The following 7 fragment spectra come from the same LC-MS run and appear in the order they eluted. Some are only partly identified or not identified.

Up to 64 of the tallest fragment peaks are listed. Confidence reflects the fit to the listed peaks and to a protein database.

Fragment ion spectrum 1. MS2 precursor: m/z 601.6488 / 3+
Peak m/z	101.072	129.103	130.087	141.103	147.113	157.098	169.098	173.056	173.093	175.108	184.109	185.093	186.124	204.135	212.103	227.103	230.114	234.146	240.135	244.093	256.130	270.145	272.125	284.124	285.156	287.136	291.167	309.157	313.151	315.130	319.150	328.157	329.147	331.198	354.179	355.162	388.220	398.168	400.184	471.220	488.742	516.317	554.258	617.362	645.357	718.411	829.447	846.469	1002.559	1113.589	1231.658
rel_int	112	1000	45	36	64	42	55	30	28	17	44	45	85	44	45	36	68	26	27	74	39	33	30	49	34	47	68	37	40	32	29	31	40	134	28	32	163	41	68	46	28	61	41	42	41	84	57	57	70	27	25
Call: no confident match

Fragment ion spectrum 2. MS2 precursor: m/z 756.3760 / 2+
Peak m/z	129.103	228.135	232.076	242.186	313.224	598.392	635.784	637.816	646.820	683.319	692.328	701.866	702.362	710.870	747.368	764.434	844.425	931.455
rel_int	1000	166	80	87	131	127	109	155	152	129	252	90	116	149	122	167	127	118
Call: KLVQDIQEEMEK with a sodium ion in place of a proton (+21.982 Da); the site is not settled [uncertain]
Fragment ions:
mz,ion
129.10,y1-H2O
242.19,b2
635.78,y10 2+
683.32,b11 2+
692.33,y11 2+
747.37,precursor-H2O 2+

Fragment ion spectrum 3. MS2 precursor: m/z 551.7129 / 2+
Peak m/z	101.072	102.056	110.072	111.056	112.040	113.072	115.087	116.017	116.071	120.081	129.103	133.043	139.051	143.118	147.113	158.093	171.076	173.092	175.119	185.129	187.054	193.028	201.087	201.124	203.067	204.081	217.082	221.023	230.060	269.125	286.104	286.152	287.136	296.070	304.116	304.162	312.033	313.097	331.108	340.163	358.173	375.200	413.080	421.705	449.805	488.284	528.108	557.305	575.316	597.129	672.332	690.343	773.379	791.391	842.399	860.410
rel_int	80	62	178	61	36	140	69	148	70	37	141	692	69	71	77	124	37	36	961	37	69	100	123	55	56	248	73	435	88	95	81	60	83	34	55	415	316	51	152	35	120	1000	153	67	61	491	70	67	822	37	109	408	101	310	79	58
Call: C(+47.98)C(+57.02)TDSLAER [probable]
Fragment ions:
mz,ion
102.06,immonium E
133.04,immonium C(cam)
158.09,y1-NH3
173.09,int AE-CO
175.12,y1
185.13,int LA
201.09,int AE
201.12,int SL
203.07,int DS
217.08,int TD
286.10,int TDS-H2O
286.15,y2-H2O
287.14,y2-NH3
304.12,int TDS
304.16,y2
312.03,b2
358.17,y3-NH3
375.20,y3
413.08,b3
488.28,y4
528.11,b4
557.31,y5-H2O
575.32,y5
597.13,b5-H2O
672.33,y6-H2O
690.34,y6
773.38,y7-H2O
791.39,y7

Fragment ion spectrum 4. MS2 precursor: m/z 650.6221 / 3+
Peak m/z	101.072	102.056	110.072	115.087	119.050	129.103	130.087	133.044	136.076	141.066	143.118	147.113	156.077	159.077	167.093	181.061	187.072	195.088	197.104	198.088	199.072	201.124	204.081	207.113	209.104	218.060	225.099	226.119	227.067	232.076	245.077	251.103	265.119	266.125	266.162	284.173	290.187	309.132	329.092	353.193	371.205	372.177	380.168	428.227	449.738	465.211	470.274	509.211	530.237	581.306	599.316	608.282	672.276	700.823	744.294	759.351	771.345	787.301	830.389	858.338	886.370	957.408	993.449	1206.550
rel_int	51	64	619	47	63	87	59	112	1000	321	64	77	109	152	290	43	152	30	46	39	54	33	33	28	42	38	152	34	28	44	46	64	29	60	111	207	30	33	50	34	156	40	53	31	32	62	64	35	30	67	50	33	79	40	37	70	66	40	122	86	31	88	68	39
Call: ADYEAH(+57.02)NVYAC(+57.02)EVSHK [favoured]
Fragment ions:
mz,ion
102.06,immonium E
110.07,immonium H
129.10,y1-H2O
130.09,y1-NH3
133.04,immonium C(cam)
136.08,immonium Y
147.11,y1
159.08,a2
187.07,b2
197.10,int SH-CO
204.08,int AC(+57.02)-CO
225.10,int SH
232.08,int AC(+57.02)
266.13,int AH(+57.02)
266.16,y2-H2O
284.17,y2
309.13,int H(+57.02)N
353.19,y3-H2O
371.21,y3
380.17,int AH(+57.02)N
470.27,y4
509.21,int EAH(+57.02)N
581.31,y5-H2O
599.32,y5
700.82,y11 2+
744.29,b6
759.35,y6
830.39,y7
858.34,b7
957.41,b8
993.45,y8
1206.55,y10

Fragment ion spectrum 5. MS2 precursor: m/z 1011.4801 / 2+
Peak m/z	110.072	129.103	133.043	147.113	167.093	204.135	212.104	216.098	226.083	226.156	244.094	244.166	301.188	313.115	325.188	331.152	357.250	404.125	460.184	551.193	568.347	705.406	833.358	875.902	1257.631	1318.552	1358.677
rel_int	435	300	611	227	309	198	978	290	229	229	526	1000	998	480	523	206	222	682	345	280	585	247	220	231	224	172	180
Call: NEC(+57.02)FLTH(+57.02)KDDHPNLPK [uncertain] / NEC(+57.02)FLTHK(+57.02)DDHPNLPK [outside chance] / NEC(+57.02)FLTHKD(+57.02)DHPNLPK [outside chance] / NEC(+57.02)FLTHKDD(+57.02)HPNLPK [outside chance]
Fragment ions, taking the likeliest candidate:
mz,ion
110.07,immonium H
129.10,y1-H2O
133.04,immonium C(cam)
147.11,y1
212.10,int PN
216.10,a2
226.08,b2-H2O
226.16,y2-H2O
244.09,b2
244.17,y2
325.19,int PNL
357.25,y3
404.13,b3
551.19,b4
568.35,y5
705.41,y6
833.36,b13 2+
1257.63,y10
1358.68,y11

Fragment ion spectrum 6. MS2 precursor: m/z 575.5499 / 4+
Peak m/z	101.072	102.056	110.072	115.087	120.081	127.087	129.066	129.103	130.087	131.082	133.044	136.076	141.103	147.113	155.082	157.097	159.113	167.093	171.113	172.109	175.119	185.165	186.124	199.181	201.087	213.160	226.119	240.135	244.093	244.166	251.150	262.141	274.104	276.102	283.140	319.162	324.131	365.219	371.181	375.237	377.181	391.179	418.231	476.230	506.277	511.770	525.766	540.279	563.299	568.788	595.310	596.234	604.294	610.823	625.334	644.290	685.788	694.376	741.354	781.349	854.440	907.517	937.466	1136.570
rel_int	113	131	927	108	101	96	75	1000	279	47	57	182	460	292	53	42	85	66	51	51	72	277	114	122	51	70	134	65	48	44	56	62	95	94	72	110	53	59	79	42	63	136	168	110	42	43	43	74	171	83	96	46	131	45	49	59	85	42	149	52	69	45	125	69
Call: (+57.02)-KAEEEHLGVLGPQLHADVGDK [uncertain] / K(+57.02)AEEEHLGVLGPQLHADVGDK [outside chance]
Fragment ions, taking the likeliest candidate:
mz,ion
101.07,immonium Q
102.06,immonium E
110.07,immonium H
127.09,int GP-CO
129.10,y1-H2O
130.09,y1-NH3
147.11,y1
155.08,int GP
157.10,int GV
171.11,int LG
185.17,int VL-CO
186.12,b1
201.09,int AE
213.16,int VL
226.12,int PQ
240.14,b2-NH3
251.15,int HL
262.14,y2
283.14,int GPQ
319.16,y3
324.13,int HAD
371.18,y7 2+
391.18,b6 2+
418.23,y4
476.23,b8 2+
525.77,b9 2+
540.28,y10 2+
568.79,y11 2+
604.29,y6
610.82,b11 2+
625.33,y12 2+
644.29,b5
694.38,y14-H2O 2+
741.35,y7
781.35,b6
854.44,y8
1136.57,y11

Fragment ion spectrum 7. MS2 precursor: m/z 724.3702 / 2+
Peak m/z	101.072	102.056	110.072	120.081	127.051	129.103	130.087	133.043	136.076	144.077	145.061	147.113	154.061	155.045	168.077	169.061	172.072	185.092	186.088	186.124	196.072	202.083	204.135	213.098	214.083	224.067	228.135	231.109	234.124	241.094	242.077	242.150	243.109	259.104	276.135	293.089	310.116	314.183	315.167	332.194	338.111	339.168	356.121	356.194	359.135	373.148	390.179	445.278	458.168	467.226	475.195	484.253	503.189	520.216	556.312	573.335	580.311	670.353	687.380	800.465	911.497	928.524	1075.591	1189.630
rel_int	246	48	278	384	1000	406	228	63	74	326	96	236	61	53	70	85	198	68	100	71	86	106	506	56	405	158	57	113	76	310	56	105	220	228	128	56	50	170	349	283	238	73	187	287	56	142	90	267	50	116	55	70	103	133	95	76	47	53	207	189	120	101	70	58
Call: (+57.02)-NSNFQLNQLQGK [favoured]
Fragment ions:
mz,ion
101.07,immonium Q
120.08,immonium F
129.10,y1-H2O
130.09,y1-NH3
144.08,a1
147.11,y1
172.07,b1
186.09,int QG
186.12,y2-H2O
202.08,int SN
204.14,y2
228.14,int LN
231.11,a2
241.09,b2-H2O
242.08,b2-NH3
242.15,int QL
243.11,int NQ
259.10,b2
276.14,int FQ
314.18,y3-H2O
315.17,y3-NH3
332.19,y3
356.12,b3-NH3
356.19,int QLN
373.15,b3
390.18,int NFQ
445.28,y4
484.25,int QLNQ
503.19,b4-NH3
520.22,b4
556.31,y5-NH3
573.34,y5
670.35,y6-NH3
687.38,y6
800.47,y7
911.50,y8-NH3
928.52,y8
1075.59,y9
1189.63,y10

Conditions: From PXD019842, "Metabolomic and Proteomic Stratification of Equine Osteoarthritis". Derived from Equus caballus. Experimental condition: material: synovial fluid; extract: native (no depletion). Enzyme used for proteolysis: trypsin. Source instrument: Q Exactive.